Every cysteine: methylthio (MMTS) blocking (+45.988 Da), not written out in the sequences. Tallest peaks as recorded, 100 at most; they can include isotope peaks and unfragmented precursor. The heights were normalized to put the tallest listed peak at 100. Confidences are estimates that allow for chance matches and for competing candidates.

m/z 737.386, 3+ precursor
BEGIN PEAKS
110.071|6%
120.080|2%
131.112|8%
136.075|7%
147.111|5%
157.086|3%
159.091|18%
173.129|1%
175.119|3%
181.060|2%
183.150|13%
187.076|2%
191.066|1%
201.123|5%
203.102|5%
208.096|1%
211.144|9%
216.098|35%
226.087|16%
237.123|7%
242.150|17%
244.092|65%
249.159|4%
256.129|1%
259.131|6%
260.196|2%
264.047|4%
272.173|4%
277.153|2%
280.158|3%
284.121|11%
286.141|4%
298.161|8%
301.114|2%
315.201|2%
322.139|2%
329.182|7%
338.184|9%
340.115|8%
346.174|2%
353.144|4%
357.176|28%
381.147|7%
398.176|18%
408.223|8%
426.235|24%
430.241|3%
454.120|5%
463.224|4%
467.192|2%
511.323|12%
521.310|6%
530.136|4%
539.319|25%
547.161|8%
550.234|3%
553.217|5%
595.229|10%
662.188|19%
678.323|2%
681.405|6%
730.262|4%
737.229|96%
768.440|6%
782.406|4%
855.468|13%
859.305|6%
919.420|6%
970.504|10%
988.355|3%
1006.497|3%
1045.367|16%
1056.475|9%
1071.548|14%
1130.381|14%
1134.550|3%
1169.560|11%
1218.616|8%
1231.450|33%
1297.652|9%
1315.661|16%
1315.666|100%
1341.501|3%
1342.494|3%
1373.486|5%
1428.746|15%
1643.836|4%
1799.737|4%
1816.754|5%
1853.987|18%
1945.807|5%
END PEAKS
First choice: NEIPLSQLPFTDSSGNIHIK, probability 99%
Calculated monoisotopic mass: 2209.1379 Da
Matched intensity: 47%
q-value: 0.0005
Termini: one end was not made by the enzyme
Order not shown by the fragments: N1-E2, P4-L5, S6-Q7, G15-H18
Labelled peaks: y1 (147.111); y2 (260.196); y6 (681.405); y7 (768.440); y8 (855.468); y9 (970.504); y10 (1071.548); y11 (1218.616); y12 (1315.666); y13 (1428.746); y15 (1643.836); y17 (1853.987); b2 (244.092); b3 (357.176); b7 (782.406); y12-H2O (1297.652); a2 (216.098); a3 (329.182); internal LS-CO (173.129); internal IP-CO (183.150); internal LS (201.123); internal IP (211.144); internal QL (242.150); internal PFT (346.174); internal PLSQ (426.235); internal PLSQL (539.319); immonium H (110.071); immonium F (120.080)

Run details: This sample is of Acipenser baerii origin. The sample was digested using trypsin. Instrument | Orbitrap Exploris 480.